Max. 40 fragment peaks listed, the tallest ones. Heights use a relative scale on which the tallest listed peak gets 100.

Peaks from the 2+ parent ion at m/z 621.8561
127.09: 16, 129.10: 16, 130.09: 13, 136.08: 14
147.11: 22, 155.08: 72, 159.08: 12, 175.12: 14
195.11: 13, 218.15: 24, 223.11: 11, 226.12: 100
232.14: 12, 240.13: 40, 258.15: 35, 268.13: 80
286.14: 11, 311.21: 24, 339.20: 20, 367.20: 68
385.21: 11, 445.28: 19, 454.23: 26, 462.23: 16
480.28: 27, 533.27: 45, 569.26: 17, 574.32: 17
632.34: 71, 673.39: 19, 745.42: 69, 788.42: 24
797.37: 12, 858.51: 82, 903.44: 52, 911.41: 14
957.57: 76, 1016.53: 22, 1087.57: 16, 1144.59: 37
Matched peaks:
* 159.08 = a1
* 175.12 = y1
* 232.14 = y2
* 258.15 = a2
* 268.13 = b2-H2O
* 286.14 = b2
* 367.20 = b3-H2O
* 385.21 = b3
* 462.23 = y4
* 480.28 = b4-H2O
* 533.27 = y5
* 632.34 = y6
* 745.42 = y7
* 858.51 = y8
* 957.57 = y9
Assignment: E[Carbamidomethyl]VVLLVATEGR
How sure: 0.35
Could also be: [Carbamidomethyl]-EVVLLVATEGR 0.10
Measured neutral mass: 1241.698 Da

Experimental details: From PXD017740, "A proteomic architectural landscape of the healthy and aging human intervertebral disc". The material is from Homo sapiens. Sample details: material: intervertebral disc; extract: 4M guanidine hydrochloride extract, tryptic peptides; fraction: high pH reversed-phase fraction 2. Proteins were subjected to digestion with trypsin. Instrument and fragmentation method: Orbitrap Fusion Lumos, HCD.